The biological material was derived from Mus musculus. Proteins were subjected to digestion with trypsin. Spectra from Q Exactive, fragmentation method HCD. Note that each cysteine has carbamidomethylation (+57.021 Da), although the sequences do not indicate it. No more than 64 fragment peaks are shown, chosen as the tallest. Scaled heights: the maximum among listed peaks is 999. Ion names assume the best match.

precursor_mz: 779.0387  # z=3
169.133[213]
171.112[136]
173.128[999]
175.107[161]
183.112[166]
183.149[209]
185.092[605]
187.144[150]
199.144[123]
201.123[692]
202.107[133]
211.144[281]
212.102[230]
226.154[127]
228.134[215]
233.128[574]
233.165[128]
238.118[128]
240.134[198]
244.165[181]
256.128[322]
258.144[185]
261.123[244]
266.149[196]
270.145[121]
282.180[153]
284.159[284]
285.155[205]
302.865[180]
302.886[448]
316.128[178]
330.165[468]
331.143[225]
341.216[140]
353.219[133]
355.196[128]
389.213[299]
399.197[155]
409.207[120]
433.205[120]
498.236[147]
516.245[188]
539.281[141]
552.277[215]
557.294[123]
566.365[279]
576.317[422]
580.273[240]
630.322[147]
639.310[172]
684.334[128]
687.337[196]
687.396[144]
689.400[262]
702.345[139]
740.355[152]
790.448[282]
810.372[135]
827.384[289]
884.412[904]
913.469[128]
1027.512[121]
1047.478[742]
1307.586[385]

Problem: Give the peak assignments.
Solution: 389.213 [y3]; 552.277 [y4]; 639.310 [y5]; 740.355 [y6]; 827.384 [y7]; 884.412 [y8]; 1047.478 [y9]; 1307.586 [y11]; 201.123 [b2]; 330.165 [b3]; 516.245 [b4]; 913.469 [b8]; 258.144 [y2-NH3]; 183.112 [b2-H2O]; 498.236 [b4-H2O]; 173.128 [a2]; 285.155 [internal IGN]

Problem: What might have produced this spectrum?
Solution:
1. SLEWIGNIDPYYGSTSYNQK: 90%

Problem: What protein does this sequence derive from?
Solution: IgA heavy chain variable region (K7U6A0), residues 36 to 55.

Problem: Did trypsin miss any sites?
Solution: None were missed.